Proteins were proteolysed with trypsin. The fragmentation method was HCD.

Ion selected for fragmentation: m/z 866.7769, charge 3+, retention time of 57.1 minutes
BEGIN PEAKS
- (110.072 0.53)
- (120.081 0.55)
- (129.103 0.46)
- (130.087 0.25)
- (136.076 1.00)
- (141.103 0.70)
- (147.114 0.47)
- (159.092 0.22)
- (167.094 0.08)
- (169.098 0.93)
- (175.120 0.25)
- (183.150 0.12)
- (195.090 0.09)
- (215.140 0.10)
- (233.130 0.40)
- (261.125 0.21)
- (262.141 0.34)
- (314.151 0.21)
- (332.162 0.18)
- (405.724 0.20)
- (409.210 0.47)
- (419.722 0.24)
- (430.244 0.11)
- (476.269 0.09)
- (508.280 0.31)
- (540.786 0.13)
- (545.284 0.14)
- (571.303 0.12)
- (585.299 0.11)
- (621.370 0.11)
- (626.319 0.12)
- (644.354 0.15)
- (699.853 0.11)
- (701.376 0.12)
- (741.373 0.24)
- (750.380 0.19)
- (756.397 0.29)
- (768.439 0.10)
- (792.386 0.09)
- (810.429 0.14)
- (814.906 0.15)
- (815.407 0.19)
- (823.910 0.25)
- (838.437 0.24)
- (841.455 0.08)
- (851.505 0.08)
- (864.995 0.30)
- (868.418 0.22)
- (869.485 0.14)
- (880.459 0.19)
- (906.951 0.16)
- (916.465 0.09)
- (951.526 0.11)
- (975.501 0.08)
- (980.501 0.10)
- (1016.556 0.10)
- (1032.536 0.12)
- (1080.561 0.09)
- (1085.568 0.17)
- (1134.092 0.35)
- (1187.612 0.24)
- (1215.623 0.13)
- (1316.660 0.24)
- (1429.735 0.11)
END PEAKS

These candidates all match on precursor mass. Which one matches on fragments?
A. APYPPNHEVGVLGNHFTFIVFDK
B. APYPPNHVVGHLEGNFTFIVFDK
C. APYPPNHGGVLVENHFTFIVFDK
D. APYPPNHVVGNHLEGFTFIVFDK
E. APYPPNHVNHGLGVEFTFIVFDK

Candidate B. Matched b and y ions by option: 13 for A, 19 for B, 13 for C, 15 for D and 13 for E.

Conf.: 99%
Assignments: {"y1": 147.114, "y2": 262.141, "y3": 409.210, "y4": 508.280, "y5": 621.370, "y6": 768.439, "y7": 869.485, "y8": 1016.556, "y10": 1187.612, "y11": 1316.660, "y12": 1429.735, "y19(2+)": 1085.568, "y20(2+)": 1134.092, "y20(3+)": 756.397, "y21(2+)": 1215.623, "b2": 169.098, "b3": 332.162, "b9": 975.501, "b10": 1032.536, "b11(2+)": 585.299, "y1-H2O": 129.103, "y1-NH3": 130.087, "b3-H2O": 314.151, "b17-H2O(2+)": 906.951, "b18-H2O(2+)": 980.501, "a2": 141.103, "internal GH-CO": 167.094, "internal GH": 195.090, "internal PY-CO": 233.130, "internal PY": 261.125, "internal PPNHV": 545.284, "internal PPNHVV": 644.354, "immonium H": 110.072, "immonium F": 120.081, "immonium Y": 136.076}